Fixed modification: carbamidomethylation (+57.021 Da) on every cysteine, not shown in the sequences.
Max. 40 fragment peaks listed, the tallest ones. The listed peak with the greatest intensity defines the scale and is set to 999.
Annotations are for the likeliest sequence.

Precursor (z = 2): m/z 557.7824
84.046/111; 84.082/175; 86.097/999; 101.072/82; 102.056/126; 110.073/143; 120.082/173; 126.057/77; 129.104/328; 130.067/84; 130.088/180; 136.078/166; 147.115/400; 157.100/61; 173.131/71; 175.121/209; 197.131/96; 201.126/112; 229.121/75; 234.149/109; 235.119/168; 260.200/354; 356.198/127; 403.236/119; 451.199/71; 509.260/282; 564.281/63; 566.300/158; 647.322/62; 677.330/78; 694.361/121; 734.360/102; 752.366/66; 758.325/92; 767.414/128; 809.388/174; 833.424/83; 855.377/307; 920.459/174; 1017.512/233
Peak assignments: y1 +K 147.115; y2 +L 260.200; y7 833.424; y8 +S 920.459; y9 +P 1017.512; y9++ 509.260; b8 855.377; y1-H2O 129.104; y1-NH3 130.088; internal DL-CO 201.126; internal DL 229.121; immonium Q-NH3 84.046; immonium K-NH3 84.082; immonium L/I 86.097; immonium Q 101.072
Possible sequences:
1. PPSGSWQDLK (fairly confident)
Chemical formula: C50H75N13O16
Calculated mass: 1113.5455 Da
Matched intensity: 58%
Termini: one end was not made by the enzyme

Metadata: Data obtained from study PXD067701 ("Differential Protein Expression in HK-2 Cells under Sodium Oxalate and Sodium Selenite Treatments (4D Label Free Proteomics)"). The sample under study is from Homo sapiens. Sample details: strain: HK-2; material: cells. The proteins had been digested by trypsin. Acquisition details: instrument Q Exactive, fragmentation HCD.